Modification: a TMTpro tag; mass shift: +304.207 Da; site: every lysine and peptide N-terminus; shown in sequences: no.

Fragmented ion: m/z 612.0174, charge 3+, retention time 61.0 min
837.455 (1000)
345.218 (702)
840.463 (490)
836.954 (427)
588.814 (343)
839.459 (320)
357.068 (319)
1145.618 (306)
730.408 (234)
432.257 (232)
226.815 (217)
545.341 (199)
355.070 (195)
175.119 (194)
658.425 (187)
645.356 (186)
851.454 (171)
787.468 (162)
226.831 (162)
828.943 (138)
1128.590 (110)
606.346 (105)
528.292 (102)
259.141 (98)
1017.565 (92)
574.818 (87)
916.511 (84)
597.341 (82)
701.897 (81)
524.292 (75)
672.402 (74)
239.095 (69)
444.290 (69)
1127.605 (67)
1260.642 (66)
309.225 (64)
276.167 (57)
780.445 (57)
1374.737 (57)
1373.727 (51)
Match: RIDQTEEILGVTR
Certainty: 99%
Modified residues: only the fixed ones; Formula: C72[13C]7H137N21[15N]2O26; Calculated monoisotopic mass: 1833.0281 Da; Share of listed intensity explained: 49%; Bond coverage: 12 of 12; Observed mass: 1833.030 Da
Interpreted peaks:
175.119 → y1
259.141 → y2-NH3
276.167 → y2
345.218 → b3++
432.257 → y4
524.292 → b6++
545.341 → y5
588.814 → b7++
606.346 → precursor-NH3+++
645.356 → b8++
658.425 → y6
672.402 → b3-NH3
701.897 → b9++
730.408 → b10++
787.468 → y7
916.511 → y8
1017.565 → y9
1127.605 → y10-H2O
1128.590 → y10-NH3
1145.618 → y10
1260.642 → y11
1373.727 → y12
1374.737 → y12 13C

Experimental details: The proteins were cleaved with trypsin. Acquired on Orbitrap Fusion Lumos.